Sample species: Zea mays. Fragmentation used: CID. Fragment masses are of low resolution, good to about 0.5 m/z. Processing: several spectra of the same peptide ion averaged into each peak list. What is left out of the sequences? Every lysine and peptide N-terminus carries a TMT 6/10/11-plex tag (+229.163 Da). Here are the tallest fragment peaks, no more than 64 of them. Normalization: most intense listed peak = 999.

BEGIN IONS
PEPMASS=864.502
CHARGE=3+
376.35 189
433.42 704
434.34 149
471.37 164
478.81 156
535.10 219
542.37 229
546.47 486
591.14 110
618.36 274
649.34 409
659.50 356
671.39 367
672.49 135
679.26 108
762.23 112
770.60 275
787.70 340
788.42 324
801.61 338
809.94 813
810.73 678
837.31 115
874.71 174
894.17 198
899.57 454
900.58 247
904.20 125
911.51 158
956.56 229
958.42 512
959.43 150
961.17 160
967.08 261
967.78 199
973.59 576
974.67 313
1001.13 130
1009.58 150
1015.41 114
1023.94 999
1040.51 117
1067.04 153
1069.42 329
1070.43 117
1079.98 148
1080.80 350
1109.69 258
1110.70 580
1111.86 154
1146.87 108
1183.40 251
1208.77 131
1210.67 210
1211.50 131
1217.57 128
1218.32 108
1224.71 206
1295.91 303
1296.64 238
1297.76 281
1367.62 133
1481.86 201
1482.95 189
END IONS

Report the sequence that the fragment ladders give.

Precursor neutral mass is 2590.484 Da (m/z 864.502, charge state 3+).

The y series is read from the C-terminus and starts from water plus a proton (19.018):
y1 376.35: +357.33 = K(+229.16)
y2 433.42: +57.07 = G
y3 546.47: +113.05 = L/I
y4 659.50: +113.03 = L/I
y5 787.70: +128.20 = Q
y6 874.71: +87.01 = S
y7 973.59: +98.88 = V
y8 1110.70: +137.11 = H
y9 1224.71: +114.01 = N
y10 1295.91: +71.20 = A
MH+ exceeds the last y ion by 1295.58, corresponding to a gap, left open

Series: b; read from: N-terminus; start: a proton (1.007):
b 471.37: +470.36 = a gap that could be L/I + Q, after taking off the terminal +229.16
b 542.37: +71.00 = A
b 671.39: +129.02 = E
b 770.60: +99.21 = V
b 899.57: +128.97 = E
b 956.56: +56.99 = G
b 1069.42: +112.86 = L/I
b 1296.64: +227.22 = a gap that could be A + R, or L/I + N, or Q + V
b 1481.86: +185.22 = a gap that could be A + N, or G + Q

From these steps alone: [470.36 Da]AEVEGL[227.22 Da]ANHVSQLLGK. L = Leu or Ile.

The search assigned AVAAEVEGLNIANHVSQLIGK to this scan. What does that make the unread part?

The gap of 470.36 is (tmt)-AVA, calculated 470.306.
The gap of 227.22 is NI, calculated 227.127.
Its calculated mass is 2590.485 Da, and the precursor gives 2590.484.

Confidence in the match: 0.99
Marked peaks: y1 at 376.35, y2 at 433.42, y2 iso1 at 434.34, b3 at 471.37, b4 at 542.37, y3 at 546.47, b11(2+) at 649.34, y4 at 659.50, b5 at 671.39, b5 iso1 at 672.49, y12(2+) at 762.23, b6 at 770.60, y5 at 787.70, b14(2+) at 809.94, y6 at 874.71, b16-H2O(2+) at 894.17, b7 at 899.57, b7 iso1 at 900.58, y15(2+) at 911.51, b8 at 956.56, y16(2+) at 961.17, b17(2+) at 967.08, y7 at 973.59, y7 iso1 at 974.67, b18(2+) at 1023.94, b9 at 1069.42, b9 iso1 at 1070.43, y8 at 1110.70, y8 iso1 at 1111.86, y9 at 1224.71, y10 at 1295.91, b11 at 1296.64, b13 at 1481.86, b13 iso1 at 1482.95